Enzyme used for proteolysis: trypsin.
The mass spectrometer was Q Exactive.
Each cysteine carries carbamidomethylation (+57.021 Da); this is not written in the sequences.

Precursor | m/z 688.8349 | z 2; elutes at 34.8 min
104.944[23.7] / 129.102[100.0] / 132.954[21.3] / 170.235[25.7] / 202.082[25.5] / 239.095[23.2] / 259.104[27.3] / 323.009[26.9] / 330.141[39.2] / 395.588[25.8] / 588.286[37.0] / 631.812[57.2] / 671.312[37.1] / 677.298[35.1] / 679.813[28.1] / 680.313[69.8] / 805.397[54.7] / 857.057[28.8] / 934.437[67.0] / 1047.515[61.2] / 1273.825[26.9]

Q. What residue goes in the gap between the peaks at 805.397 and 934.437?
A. With a residue mass of 129.043, glutamate (E) matches the gap of 129.040.

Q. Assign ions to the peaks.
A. 202.08 -> b2 | 259.10 -> b3 | 330.14 -> b4 | 588.29 -> y10 2+ | 631.81 -> y11 2+ | 677.30 -> y5 | 680.31 -> precursor-NH3 2+ | 805.40 -> y6 | 934.44 -> y7 | 1047.52 -> y8

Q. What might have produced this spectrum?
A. NSGALEKENQMR - 99%

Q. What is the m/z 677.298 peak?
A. That's y5 at m/z 677.298, in other words the last 5 residues (ENQMR), charge 1+.

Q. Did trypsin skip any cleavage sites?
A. Yes, 1: after K7.

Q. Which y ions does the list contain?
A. y5, y6, y7, y8, y10 and y11.

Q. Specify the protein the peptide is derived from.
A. Heme oxygenase 2 (HMOX2, P30519, Homo sapiens), residues 18 to 29.